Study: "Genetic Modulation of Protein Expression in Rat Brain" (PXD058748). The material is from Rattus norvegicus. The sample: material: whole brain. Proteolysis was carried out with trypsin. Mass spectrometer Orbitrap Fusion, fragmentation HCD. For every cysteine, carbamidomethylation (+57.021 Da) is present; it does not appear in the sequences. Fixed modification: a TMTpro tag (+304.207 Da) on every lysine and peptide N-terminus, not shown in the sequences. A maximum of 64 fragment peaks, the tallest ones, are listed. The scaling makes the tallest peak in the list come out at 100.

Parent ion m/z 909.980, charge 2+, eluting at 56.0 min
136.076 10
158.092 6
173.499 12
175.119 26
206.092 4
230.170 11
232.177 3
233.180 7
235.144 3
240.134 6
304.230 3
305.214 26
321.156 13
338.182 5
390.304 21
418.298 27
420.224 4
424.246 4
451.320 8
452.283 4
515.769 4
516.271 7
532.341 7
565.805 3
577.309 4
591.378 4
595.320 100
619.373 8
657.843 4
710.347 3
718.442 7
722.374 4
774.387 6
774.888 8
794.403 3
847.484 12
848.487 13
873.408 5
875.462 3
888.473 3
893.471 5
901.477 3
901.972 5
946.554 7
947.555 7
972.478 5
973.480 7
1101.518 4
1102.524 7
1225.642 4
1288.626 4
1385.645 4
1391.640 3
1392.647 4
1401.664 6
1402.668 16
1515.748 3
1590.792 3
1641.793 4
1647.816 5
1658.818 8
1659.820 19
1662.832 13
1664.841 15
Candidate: INSVEVYDGTVYR 0.99
Calculated monoisotopic mass: 1817.9484 Da | Cleavages seen: 10 of 12 | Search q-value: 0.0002 | Precursor neutral mass: 1817.945 Da | Order not shown by the fragments: G9-V11
Peaks accounted for:
Y immonium 136.076
y1-NH3 158.092
y1 175.119
tag ion 305.214
y2-NH3 321.156
y2 338.182
a1 390.304
b1 418.298
y3-NH3 420.224
b2 532.341
y5-H2O 577.309
a3 591.378
y5 595.320
b3 619.373
y6 710.347
b4 718.442
b5 847.484
b5 13C 848.487
y7 873.408
b6 946.554
b6 13C 947.555
y8 972.478
y9 1101.518
y12 1401.664